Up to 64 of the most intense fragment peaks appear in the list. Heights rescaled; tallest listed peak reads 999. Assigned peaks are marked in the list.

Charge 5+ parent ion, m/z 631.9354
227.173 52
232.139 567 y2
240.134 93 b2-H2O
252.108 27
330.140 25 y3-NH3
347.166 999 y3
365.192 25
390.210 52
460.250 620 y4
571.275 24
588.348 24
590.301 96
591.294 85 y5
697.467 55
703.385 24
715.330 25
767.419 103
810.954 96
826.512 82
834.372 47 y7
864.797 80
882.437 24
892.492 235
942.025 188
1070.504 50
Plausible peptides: {"EKNVFLQLNADKIAGKPENIVENMIN[+0.9840]GR": "60%", "anything else": "40%"}

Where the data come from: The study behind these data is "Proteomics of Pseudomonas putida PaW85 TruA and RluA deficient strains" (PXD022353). The sample originates from Pseudomonas putida KT2440. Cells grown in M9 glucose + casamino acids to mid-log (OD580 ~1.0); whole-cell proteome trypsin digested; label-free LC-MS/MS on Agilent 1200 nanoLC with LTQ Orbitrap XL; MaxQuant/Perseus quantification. Sample conditions: strain: PaW85 (KT2440 isogenic); material: whole cells; genotype: rluA deletion; medium: M9 glucose + casamino acids; time: mid-log phase. Digested with trypsin. The mass spectrometer was LTQ Orbitrap XL.